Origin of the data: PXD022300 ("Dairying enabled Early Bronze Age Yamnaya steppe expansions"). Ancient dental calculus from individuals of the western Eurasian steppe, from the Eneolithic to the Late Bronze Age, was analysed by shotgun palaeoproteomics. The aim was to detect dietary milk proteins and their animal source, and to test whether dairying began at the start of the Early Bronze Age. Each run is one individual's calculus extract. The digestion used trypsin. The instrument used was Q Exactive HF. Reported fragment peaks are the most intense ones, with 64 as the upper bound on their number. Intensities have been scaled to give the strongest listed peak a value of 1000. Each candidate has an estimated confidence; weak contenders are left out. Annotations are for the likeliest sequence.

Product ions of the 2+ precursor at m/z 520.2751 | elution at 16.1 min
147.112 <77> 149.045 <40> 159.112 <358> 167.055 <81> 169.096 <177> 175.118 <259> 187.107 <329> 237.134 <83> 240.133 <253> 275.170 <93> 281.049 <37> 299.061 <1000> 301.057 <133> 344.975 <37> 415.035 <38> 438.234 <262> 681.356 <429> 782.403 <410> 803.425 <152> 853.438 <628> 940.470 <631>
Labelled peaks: [(147.11, "y1 +K"), (275.17, "y3 +AG"), (438.23, "y4 +Y"), (681.36, "y7 +GSV"), (782.40, "y8 +T"), (853.44, "y9 +A"), (940.47, "y10 +S"), (187.11, "b2 +VS"), (169.10, "b2-H2O"), (240.13, "b3-H2O"), (159.11, "a2")]
ID: VSATGSVYAGK (firm)
Molecular formula: C45H74N12O16
Monoisotopic mass: 1038.5346 Da
Intensity explained: 66%
Observed mass: 1038.536 Da